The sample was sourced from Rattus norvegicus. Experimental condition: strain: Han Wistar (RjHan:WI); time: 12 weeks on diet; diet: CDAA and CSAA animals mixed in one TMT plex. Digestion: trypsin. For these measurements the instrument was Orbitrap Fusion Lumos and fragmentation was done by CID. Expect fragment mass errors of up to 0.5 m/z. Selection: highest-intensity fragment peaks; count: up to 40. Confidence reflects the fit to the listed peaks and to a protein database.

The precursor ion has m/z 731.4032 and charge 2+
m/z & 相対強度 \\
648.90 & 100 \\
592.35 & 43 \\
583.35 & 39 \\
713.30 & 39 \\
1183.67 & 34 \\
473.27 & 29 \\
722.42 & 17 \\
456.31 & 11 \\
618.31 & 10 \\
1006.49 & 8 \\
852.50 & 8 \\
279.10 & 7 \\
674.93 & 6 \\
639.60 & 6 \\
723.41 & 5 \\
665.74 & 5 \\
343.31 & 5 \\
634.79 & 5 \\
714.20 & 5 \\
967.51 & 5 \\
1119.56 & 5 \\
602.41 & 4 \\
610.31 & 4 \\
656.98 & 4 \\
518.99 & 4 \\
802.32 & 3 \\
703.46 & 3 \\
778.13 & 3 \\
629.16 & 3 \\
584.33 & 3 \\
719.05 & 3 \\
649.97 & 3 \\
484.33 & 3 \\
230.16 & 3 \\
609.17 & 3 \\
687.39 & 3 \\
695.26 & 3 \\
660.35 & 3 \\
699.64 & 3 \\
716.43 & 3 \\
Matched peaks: y2 +LF (279.10), y9 (1006.49), y10 +I (1119.56), b1 +(+229.16)-I (343.31), b2 +I (456.31), b6 (852.50), b7 +D (967.51), b9 +SE (1183.67), b4-H2O (592.35), parent-H2O 2+ (722.42)
Candidate: (+229.16)-IIGPLEDSELF
Match confidence: confident
Mods: a TMT 6/10/11-plex tag on the N-terminus | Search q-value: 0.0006 | Neutral mass: 1460.792 Da | Residues whose order the peaks leave open: G3-E6, S8-E9, L10-F11